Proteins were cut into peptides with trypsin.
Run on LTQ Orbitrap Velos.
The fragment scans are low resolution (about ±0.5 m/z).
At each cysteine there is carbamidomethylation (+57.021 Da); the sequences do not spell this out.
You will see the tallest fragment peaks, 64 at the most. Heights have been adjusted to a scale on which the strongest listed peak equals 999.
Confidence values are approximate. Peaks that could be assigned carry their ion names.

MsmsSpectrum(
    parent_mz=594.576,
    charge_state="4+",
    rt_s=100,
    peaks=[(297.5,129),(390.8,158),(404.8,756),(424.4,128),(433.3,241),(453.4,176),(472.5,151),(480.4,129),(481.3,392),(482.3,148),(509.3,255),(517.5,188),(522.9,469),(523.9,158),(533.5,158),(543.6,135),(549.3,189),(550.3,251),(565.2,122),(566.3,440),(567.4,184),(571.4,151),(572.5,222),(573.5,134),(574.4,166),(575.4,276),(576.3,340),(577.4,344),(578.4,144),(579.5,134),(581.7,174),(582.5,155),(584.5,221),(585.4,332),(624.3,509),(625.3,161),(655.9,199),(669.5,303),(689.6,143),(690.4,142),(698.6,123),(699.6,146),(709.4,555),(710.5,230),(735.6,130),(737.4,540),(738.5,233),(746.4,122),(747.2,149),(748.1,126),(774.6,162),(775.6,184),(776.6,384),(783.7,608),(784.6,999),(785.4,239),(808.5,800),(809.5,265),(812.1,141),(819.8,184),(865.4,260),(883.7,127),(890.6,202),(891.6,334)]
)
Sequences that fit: no peptide assigned
Measured neutral mass: 2374.275 Da